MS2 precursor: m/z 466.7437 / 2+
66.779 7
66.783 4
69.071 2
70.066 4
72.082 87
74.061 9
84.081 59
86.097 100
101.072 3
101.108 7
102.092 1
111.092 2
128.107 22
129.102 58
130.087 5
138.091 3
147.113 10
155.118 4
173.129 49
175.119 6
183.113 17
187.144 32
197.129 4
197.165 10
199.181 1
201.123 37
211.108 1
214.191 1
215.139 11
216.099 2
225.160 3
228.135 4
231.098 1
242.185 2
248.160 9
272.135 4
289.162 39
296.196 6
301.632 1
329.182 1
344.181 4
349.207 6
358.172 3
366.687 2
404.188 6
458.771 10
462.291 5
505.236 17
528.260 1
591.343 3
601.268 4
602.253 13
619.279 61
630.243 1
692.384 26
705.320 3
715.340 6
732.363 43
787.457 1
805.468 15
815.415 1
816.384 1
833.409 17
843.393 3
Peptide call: VTINTDNR
Match confidence: very strong
Elemental formula: C37H65N13O15
Calculated mass: 931.4723 Da
Error: +0.6 ppm
Explained intensity: 66%
Cleavages seen: 7 of 7
Species: Myxococcus xanthus
Observed mass: 931.473 Da
Order not shown by the fragments: none
Peak assignments:
  72.08 V immonium
  74.06 T immonium
  86.10 L/I immonium
  173.13 a2
  175.12 y1
  183.11 b2-H2O
  187.14 internal-TI-CO
  197.13 internal-TI-H2O
  201.12 b2
  215.14 internal-TI
  216.10 internal-NT
  228.14 internal-IN
  272.14 y2-NH3
  289.16 y2
  296.20 b3-H2O
  301.63 y5-NH3 2+
  329.18 internal-TIN
  358.17 y6-NH3 2+
  366.69 y6 2+
  404.19 y3
  505.24 y4
  601.27 y5-H2O
  602.25 y5-NH3
  619.28 y5
  715.34 y6-NH3
  732.36 y6
  816.38 y7-NH3
  833.41 y7
Probably mixed in: KITELTTK [z=2] - y1 147.11, b2 242.19, y2 248.16, y3 349.21, y4 462.29, y6 692.38, b7 787.46, y7 805.47

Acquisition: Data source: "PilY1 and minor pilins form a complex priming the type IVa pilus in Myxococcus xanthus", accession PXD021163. Sampled organism(s): Myxococcus xanthus DK 1622. Experimental condition: strain: DK1622 derivative. Proteins were subjected to digestion with trypsin. Note that the instrument was Q Exactive.